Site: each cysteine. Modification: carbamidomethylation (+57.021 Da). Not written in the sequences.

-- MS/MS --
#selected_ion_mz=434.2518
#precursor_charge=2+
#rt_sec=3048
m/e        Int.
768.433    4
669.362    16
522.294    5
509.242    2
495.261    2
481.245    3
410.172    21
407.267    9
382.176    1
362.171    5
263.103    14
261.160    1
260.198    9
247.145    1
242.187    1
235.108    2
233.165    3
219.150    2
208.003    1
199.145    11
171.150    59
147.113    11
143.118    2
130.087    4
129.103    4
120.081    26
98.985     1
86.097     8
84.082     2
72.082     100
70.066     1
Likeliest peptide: VVFDFIK - 0.99
PTMs: none
Elemental formula: C44H66N8O10
Precursor error: -1.3 ppm
Intensity explained: 96%
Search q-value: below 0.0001
Protein match: DNA-directed RNA polymerase III subunit RPC6 (FUG_LOCUS258138, A0A4E9DIG0)
Peak assignments: 72.082 imm V, 171.150 a2, 120.081 imm F, 410.172 int(FDF), 669.362 y5, 263.103 int(FD), 199.145 b2, 147.113 y1, 407.267 y3, 260.198 y2, 86.097 imm L/I, 362.171 int(VFD), 522.294 y4, 129.103 y1-H2O, 768.433 y6, 130.087 y1-NH3, 233.165 int(FI-CO), 84.082 imm K-NH3, 509.242 int(VFDF), 235.108 int(FD-CO), 219.150 int(VF-CO), 247.145 int(VF), 261.160 int(FI), 242.187 y2-H2O

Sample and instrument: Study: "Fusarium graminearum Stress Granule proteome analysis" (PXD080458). In terms of species, the sample is from Fusarium graminearum. Sample details: extract: stress granule-enriched fraction. Enzyme: trypsin. Measurements were performed with Q Exactive as the instrument.